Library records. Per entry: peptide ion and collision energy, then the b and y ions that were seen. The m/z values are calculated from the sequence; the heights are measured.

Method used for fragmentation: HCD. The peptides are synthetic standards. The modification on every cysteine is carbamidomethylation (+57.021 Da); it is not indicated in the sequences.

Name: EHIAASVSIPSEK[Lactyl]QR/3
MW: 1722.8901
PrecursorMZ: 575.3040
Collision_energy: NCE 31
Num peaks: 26
175.119 123 y1
226.119 20 b4²⁺
267.109 76 b2
303.178 43 y2
305.153 14 b6²⁺
354.687 22 b7²⁺
360.188 35 y5²⁺
380.193 145 b3
398.203 42 b8²⁺
408.714 763 y6²⁺
451.230 55 b4
465.256 31 y7²⁺
503.294 51 y3
522.267 145 b5
558.306 26 y9²⁺
601.822 6 y10²⁺
609.299 136 b6
611.309 5 b12²⁺
632.336 105 y4
708.367 43 b7
719.368 242 y5
795.400 186 b8
816.421 999 y6
908.484 25 b9
1016.537 9 y8
1115.605 2 y9

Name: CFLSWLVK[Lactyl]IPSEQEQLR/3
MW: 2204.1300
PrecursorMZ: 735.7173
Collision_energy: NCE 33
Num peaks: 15
175.119 51 y1
288.203 15 y2
337.185 5 y5²⁺
416.262 30 y3
493.749 188 y8²⁺
545.304 24 y4
550.291 9 y9²⁺
673.363 59 y5
802.405 52 y6
830.924 52 b13²⁺
889.437 125 y7
986.490 999 y8
1016.016 345 b16²⁺
1099.574 98 y9
1299.690 42 y10

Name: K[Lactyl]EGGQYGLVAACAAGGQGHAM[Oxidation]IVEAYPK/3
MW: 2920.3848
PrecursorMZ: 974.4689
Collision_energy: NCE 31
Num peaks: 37
147.113 179 y1
244.166 999 y2
304.158 37 y5²⁺
330.166 380 b2
387.187 287 b3
407.229 141 y3
410.234 50 y7²⁺
444.209 44 b4
478.266 92 y4
502.756 53 b9²⁺
538.275 86 b10²⁺
572.267 204 b5
573.793 68 b11²⁺
587.800 45 y10²⁺
653.808 14 b12²⁺
689.327 106 b13²⁺
706.377 116 y6
708.851 36 y13²⁺
737.361 72 y14²⁺
772.880 30 y15²⁺
781.867 76 b16²⁺
792.352 25 b7
819.461 9 y7
905.436 145 b8
1004.505 124 b9
1037.534 17 y9
1051.973 30 b21²⁺
1075.542 92 b10
1146.579 30 b11
1174.593 14 y10
1231.614 89 y11
1258.089 43 b25²⁺
1359.673 35 y12
1361.142 10 y27²⁺
1473.715 44 y14
1544.753 43 y15
1562.727 32 b16

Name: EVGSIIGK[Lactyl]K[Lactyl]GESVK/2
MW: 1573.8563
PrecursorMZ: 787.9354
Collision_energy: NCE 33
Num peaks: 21
147.113 112 y1
229.118 118 b2
246.181 55 y2
286.140 37 b3
333.213 121 y3
373.172 95 b4
460.258 14 y7²⁺
462.256 46 y4
486.256 63 b5
488.769 24 y8²⁺
519.277 319 y5
545.311 40 y9²⁺
714.883 11 b13²⁺
719.393 301 y6
856.477 20 b8
919.509 100 y7
976.531 999 y8
1089.615 599 y9
1202.699 120 y10
1289.731 40 y11
1346.753 160 y12

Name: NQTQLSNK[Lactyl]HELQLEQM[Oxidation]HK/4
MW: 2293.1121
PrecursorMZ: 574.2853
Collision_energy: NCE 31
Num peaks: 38
147.113 999 y1
187.093 45 y4³⁺
216.107 150 y3²⁺
243.109 760 b2
284.172 280 y2
344.156 177 b3
344.658 16 y5²⁺
401.200 253 y6²⁺
418.202 159 b10³⁺
431.207 160 y3
465.229 42 y7²⁺
472.215 25 b4
503.589 74 y11³⁺
521.771 229 y8²⁺
536.278 211 b13³⁺
541.603 86 y12³⁺
559.266 266 y4
570.614 500 y13³⁺
586.292 190 y9²⁺
608.309 224 y14³⁺
650.995 61 y15³⁺
654.822 299 y10²⁺
683.341 14 b11²⁺
684.677 185 y16³⁺
688.308 352 y5
727.364 24 y17³⁺
747.371 88 b12²⁺
754.880 146 y11²⁺
801.392 361 y6
811.901 209 y12²⁺
855.417 370 y13²⁺
911.959 447 y14²⁺
929.451 167 y7
975.989 7 y15²⁺
1042.535 158 y8
1090.542 43 y17²⁺
1123.549 8 b9
1171.578 111 y9

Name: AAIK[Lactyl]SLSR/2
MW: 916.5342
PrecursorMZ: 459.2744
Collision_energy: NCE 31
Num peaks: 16
143.081 262 b2
175.119 905 y1
256.166 137 b3
262.151 48 y2
331.695 92 y5²⁺
372.219 234 b7²⁺
375.235 113 y3
388.237 319 y6²⁺
423.756 67 y7²⁺
456.282 33 b4
462.267 999 y4
543.314 5 b5
662.383 800 y5
743.430 134 b7
775.467 361 y6
846.504 33 y7

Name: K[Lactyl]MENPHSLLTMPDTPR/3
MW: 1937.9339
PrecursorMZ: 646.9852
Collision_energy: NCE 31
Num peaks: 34
175.119 203 y1
272.172 110 y2
288.128 87 b4²⁺
293.153 403 y5²⁺
332.164 295 b2
358.673 17 y6²⁺
373.219 476 y3
405.184 120 b6²⁺
448.700 324 b7²⁺
461.206 143 b3
488.246 84 y4
505.242 148 b8²⁺
561.784 63 b9²⁺
575.249 120 b4
585.299 999 y5
612.308 63 b10²⁺
634.327 118 y11²⁺
672.302 47 b5
682.853 109 y12²⁺
716.340 237 y6
804.396 131 y14²⁺
809.361 27 b6
817.387 514 y7
834.392 13 b14²⁺
869.916 88 y15²⁺
930.471 231 y8
1009.477 49 b8
1043.555 201 y9
1122.561 51 b9
1130.587 245 y10
1223.609 82 b10
1267.646 24 y11
1354.649 4 b11
1364.699 3 y12

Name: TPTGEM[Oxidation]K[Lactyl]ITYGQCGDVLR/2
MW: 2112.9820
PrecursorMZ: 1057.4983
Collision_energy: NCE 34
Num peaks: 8
175.119 999 y1
199.108 160 b2
288.203 141 y2
300.155 839 b3
357.177 193 b4
833.371 154 b7
847.409 170 y7
904.431 209 y8